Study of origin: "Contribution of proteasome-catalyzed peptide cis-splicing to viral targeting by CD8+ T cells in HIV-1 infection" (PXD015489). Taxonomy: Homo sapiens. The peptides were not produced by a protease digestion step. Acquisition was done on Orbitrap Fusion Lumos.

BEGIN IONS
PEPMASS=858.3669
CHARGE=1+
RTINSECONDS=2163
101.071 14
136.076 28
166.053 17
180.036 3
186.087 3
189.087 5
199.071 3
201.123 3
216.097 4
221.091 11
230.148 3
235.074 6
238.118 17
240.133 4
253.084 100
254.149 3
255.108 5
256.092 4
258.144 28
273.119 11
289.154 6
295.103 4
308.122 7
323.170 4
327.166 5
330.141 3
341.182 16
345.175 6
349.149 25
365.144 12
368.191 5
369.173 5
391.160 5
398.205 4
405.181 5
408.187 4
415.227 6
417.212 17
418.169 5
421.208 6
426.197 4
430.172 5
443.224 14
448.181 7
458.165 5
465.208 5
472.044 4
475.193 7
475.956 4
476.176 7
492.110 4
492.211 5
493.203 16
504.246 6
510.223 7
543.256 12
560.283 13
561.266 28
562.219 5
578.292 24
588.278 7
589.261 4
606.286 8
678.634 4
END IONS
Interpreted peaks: 166.053 y1 +M[Oxidation]; 253.084 y2 +S; 510.223 y5 +SGI; 221.091 b2 +YG; 349.149 b3 +Q; 493.203 b5 +SG; 606.286 b6 +I; 189.087 y2-CH4SO; 235.074 y2-H2O; 405.181 y4-H2O; 492.211 y5-H2O; 418.169 b4-H2O; 475.193 b5-H2O; 476.176 b5-NH3; 588.278 b6-H2O; 589.261 b6-NH3; 465.208 a5; 578.292 a6; 186.087 int GQ; 201.123 int IS; 216.097 int QS; 240.133 int SGI-H2O; 255.108 int GQS-H2O; 258.144 int SGI; 273.119 int GQS; 330.141 int GQSG; 345.175 int SGIS; 101.071 immonium Q; 136.076 immonium Y
Proposed peptide: YGQSGISM[Oxidation]
Match probability: 99%
Mods: oxidation on M8
Elemental formula: C35H55N9O14S
Calculated mass: 857.3589 Da
Error: +0.8 ppm
Explained intensity: 59%
Bond coverage: 5 of 7
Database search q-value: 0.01
Protein match: Signal transducer and activator of transcription 6 (STAT6, P42226)
Position in protein: 829-836
Measured neutral mass: 857.360 Da
Order not shown by the fragments: Y1-G2, S4-G5